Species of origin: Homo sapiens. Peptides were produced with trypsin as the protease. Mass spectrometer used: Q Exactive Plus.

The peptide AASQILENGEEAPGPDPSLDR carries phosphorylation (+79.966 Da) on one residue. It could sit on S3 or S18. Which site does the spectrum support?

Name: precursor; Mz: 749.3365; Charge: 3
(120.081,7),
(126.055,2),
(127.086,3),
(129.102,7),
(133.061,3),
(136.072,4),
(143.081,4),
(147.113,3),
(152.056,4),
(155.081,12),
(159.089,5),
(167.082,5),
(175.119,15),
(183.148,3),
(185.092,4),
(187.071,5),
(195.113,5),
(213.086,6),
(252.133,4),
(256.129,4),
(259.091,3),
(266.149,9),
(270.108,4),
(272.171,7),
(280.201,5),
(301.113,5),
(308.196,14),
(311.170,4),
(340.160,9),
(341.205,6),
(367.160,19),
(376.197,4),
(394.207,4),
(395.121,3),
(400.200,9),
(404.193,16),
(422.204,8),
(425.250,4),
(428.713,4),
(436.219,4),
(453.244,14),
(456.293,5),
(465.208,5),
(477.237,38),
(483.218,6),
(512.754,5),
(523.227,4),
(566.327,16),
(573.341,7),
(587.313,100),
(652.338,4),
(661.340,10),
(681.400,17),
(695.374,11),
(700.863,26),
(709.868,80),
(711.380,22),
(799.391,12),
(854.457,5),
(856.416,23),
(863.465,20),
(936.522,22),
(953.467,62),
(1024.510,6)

Localization to S3 is in line with y9^2+ at 477.237, y5 at 587.313 and y9 at 953.467; localization to S18 is not. The answer is S3, corresponding to AAS[Phospho]QILENGEEAPGPDPSLDR.

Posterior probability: 0.99
What each peak is: y1 175.119; y5 587.313; y7 799.391; y7^2+ 400.200; y8 856.416; y8^2+ 428.713; y9 953.467; y9^2+ 477.237; y10 1024.510; y10^2+ 512.754; b2 143.081; b4-H3PO4 340.160; b5-H3PO4 453.244; b6-H3PO4 566.327; b7-H3PO4 695.374; PG-CO internal 127.086; PG internal 155.081; PS-H2O internal 167.082; PS internal 185.092; GE internal 187.071; PD internal 213.086; PGP internal 252.133; EE internal 259.091; GPD internal 270.108; ENG internal 301.113; PGPD internal 367.160